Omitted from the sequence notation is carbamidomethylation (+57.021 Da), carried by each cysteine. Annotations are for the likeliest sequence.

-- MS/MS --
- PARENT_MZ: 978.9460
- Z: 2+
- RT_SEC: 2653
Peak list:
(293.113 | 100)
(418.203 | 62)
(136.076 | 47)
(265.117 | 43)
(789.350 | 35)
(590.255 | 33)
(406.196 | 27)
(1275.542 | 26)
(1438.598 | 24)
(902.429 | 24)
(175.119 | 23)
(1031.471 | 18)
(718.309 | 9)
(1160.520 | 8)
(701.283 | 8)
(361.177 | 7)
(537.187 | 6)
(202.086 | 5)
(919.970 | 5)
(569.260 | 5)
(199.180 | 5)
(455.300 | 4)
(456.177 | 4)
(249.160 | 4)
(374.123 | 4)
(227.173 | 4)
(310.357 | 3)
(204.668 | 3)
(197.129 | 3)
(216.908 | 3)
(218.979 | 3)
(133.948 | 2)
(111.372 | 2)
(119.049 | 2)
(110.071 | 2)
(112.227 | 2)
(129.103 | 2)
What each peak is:
- 136.076: immonium Y
- 175.119: y1
- 199.180: internal-IL-CO
- 227.173: internal-IL
- 265.117: a2
- 293.113: b2
- 361.177: y3
- 406.196: b3
- 418.203: y4
- 590.255: y6
- 701.283: y7-NH3
- 718.309: y7
- 789.350: y8
- 902.429: y9
- 1031.471: y10
- 1160.520: y11
- 1275.542: y12
- 1438.598: y13
Suggested sequence: YEILYDEELAQGDGADR
Conf.: 99%
Modified residues: none
Chemical formula: C84H125N21O33
Precursor mass error: +1.3 ppm
Source protein: Polyglutamylase complex subunit TTLL1 (TTLL1, O95922)
Precursor neutral mass: 1955.877 Da
Stretches of unproven order: Y1-E2, G12-D13, A15-D16

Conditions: The sample was sourced from Homo sapiens. Fragmented by HCD.